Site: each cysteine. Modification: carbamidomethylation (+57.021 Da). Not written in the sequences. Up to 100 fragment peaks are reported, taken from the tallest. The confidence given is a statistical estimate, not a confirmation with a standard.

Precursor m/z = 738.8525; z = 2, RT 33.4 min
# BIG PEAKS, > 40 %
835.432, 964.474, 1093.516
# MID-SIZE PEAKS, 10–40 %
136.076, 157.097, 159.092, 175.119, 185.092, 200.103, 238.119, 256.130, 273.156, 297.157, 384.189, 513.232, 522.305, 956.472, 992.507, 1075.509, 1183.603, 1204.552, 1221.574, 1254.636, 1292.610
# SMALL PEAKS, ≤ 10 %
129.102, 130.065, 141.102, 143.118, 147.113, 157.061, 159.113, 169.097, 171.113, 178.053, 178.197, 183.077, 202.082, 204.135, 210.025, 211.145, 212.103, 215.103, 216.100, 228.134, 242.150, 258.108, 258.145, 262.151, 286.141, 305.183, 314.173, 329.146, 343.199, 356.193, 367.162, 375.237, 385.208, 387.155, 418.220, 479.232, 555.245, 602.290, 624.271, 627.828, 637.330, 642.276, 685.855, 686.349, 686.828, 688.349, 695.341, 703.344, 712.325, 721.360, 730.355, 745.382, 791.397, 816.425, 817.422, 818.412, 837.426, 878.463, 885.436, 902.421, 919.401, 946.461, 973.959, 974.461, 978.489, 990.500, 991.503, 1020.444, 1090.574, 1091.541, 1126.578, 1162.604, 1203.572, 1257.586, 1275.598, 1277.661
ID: SPAQEEPTDFLSR
Est. probability: 99%
Runners-up: none
Chemical formula: C63H97N17O24; Precursor mass error: +0.8 ppm; Explained intensity: 63%; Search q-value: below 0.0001; Species: Homo sapiens; Stretches of unproven order: P7-T8
Annotation: y7 835.432 | y9 1093.516 | y8 964.474 | y11 1292.610 | b2 185.092 | y10 1221.574 | y4 522.305 | a2 157.097 | b3 256.130 | y10-NH3 1204.552 | b4 384.189 | y9-H2O 1075.509 | internal-PAQ 297.157 | internal-AQ 200.103 | b5 513.232 | b3-H2O 238.119 | y1 175.119 | y12(2+) 695.341 | b6 642.276 | y10-H2O(2+) 602.290 | y8-H2O 946.461 | y10-H2O 1203.572 | y7(2+) 418.220 | y12-NH3(2+) 686.828 | internal-QE 258.108 | y2 262.151 | y3 375.237 | y5 637.330 | internal-PA 169.097 | y7-H2O 817.422 | a4 356.193 | y7-NH3 818.412 | internal-PAQEE 555.245 | y11-NH3 1275.598 | b4-NH3 367.162 | internal-PA-CO 141.102 | y6-NH3 721.360 | a3 228.134 | internal-AQE 329.146

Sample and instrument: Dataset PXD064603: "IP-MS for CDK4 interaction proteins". This sample is of Homo sapiens origin. The sample: strain: HEK-293T; material: cells; genotype: Flag empty vector; treatment: anti-Flag immunoprecipitation; time: 48 h after transfection; extract: Flag M2-agarose pull-down, SDS-PAGE. Proteolysis was carried out with trypsin. Acquisition details: instrument Orbitrap Fusion Lumos, fragmentation HCD.